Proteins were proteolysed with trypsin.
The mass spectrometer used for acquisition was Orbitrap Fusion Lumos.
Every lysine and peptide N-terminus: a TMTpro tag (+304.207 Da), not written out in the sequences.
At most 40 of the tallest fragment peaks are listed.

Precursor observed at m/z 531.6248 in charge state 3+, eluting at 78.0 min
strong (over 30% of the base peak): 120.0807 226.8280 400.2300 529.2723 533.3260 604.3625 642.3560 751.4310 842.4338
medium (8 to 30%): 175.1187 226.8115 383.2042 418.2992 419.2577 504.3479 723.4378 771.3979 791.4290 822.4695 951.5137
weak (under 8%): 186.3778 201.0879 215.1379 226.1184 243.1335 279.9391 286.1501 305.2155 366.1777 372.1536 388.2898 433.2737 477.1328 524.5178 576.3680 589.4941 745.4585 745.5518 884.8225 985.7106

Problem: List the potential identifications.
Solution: LDAFAELEPQR - 99%

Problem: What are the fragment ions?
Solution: imm F (120.0807) | y1 (175.1187) | internal AE (201.0879) | internal EL-CO (215.1379) | internal PQ (226.1184) | internal EL (243.1335) | y2-NH3 (286.1501) | cleaved tag (305.2155) | y3-NH3 (383.2042) | y3 (400.2300) | b1 (418.2992) | y4 (529.2723) | b2 (533.3260) | a3 (576.3680) | b3 (604.3625) | y5 (642.3560) | a4 (723.4378) | b4 (751.4310) | y6 (771.3979) | b5 (822.4695) | y7 (842.4338) | b6 (951.5137)

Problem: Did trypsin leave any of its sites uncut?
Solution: None.

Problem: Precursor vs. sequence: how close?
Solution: The calculated m/z equals 531.6250; accordingly, the error equals -0.3 ppm.